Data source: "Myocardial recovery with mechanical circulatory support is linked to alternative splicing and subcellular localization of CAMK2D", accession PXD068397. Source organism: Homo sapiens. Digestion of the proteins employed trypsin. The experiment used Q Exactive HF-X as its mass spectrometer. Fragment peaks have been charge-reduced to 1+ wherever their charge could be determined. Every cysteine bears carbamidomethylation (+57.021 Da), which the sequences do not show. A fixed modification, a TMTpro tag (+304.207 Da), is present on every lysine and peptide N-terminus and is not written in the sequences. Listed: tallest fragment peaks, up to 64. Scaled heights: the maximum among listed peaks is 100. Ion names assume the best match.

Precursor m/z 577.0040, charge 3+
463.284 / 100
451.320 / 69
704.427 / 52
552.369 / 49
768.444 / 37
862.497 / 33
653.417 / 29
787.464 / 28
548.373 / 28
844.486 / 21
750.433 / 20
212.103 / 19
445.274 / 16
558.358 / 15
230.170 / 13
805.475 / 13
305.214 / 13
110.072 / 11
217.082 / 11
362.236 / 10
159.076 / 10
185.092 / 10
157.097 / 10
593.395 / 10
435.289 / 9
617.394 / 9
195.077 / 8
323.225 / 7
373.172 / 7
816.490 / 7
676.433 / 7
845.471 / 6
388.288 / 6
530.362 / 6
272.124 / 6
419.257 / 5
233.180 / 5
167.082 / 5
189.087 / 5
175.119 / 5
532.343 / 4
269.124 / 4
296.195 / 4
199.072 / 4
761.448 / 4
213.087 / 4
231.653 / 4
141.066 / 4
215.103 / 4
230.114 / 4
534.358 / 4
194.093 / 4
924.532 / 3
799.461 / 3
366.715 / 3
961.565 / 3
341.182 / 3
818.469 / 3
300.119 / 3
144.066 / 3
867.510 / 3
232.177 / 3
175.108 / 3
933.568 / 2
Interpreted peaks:
451.320,y1 +K
552.369,y2 +T
653.417,y3 +T
768.444,y4 +D
867.510,y5 +V
924.532,y6 +G
362.236,b1 +G
463.284,b2 +T
704.427,b4 +IQ
805.475,b5 +T
862.497,b6 +G
961.565,b7 +V
534.358,y2-H2O
750.433,y4-H2O
445.274,b2-H2O
558.358,b3-H2O
787.464,b5-H2O
844.486,b6-H2O
845.471,b6-NH3
435.289,a2
548.373,a3
676.433,a4
933.568,a7
141.066,int. TG-H2O
157.097,int. GV
159.076,int. TG
189.087,int. DT-CO
199.072,int. DT-H2O
212.103,int. QT-H2O
215.103,int. VD
217.082,int. DT
230.114,int. QT
272.124,int. GVD
373.172,int. TGVD
305.214,tag ion
Putative peptide: GTIQTGVDTTK
Match probability: 0.99
Elemental formula: C62[13C]14H131N15[15N]4O25 | Theoretical neutral mass: 1727.9915 Da | Share of listed intensity explained: 80% | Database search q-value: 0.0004 | Source protein: Perilipin-4 (PLIN4, Q96Q06) | Taxon: Homo sapiens | Observed mass: 1727.990 Da